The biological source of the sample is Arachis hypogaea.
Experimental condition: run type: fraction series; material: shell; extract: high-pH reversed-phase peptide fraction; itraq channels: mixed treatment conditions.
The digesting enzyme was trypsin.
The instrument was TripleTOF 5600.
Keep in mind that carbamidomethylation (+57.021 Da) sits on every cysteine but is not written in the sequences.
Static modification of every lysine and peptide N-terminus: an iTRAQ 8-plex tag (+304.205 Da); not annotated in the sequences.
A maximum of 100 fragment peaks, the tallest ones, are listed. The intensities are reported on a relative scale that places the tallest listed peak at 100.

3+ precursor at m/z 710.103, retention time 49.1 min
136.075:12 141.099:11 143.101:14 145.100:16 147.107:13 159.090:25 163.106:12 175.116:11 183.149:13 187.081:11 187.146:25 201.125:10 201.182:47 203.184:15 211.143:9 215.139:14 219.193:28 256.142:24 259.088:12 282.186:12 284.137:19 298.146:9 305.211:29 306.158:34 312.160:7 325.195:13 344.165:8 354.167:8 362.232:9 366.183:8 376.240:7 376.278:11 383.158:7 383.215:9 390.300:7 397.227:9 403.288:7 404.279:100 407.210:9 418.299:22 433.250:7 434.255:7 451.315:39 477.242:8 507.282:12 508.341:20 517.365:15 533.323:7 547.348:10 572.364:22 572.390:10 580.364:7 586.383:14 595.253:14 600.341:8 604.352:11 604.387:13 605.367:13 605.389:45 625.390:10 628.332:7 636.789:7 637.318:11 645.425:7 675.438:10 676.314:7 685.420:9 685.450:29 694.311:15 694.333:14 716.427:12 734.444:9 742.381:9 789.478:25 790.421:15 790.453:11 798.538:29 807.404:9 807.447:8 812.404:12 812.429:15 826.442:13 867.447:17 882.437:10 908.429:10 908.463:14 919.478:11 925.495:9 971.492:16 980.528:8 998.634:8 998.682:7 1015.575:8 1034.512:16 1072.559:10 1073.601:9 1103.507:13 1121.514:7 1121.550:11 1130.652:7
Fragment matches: 451.315 = y1 | 508.341 = y2 | 605.389 = y3 | 734.444 = y4 | 1130.652 = y7 | 404.279 = b1 | 572.364 = b3 | 685.450 = b4 | 798.538 = b5 | 716.427 = y4-H2O | 1015.575 = y6-H2O | 600.341 = y8-H2O^2 | 159.090 = immonium W | 305.211 = whole tag
Likeliest peptide: VPAIIISPWIEPGK, 99%
Modifications: only the fixed ones | Molecular formula: C88[13C]14H166N22[15N]2O24 | Matched intensity: 27% | Cleavages seen: 9 of 13 | Measured neutral mass: 2127.287 Da | Order not shown by the fragments: P2-A3, I6-S7, P8-I10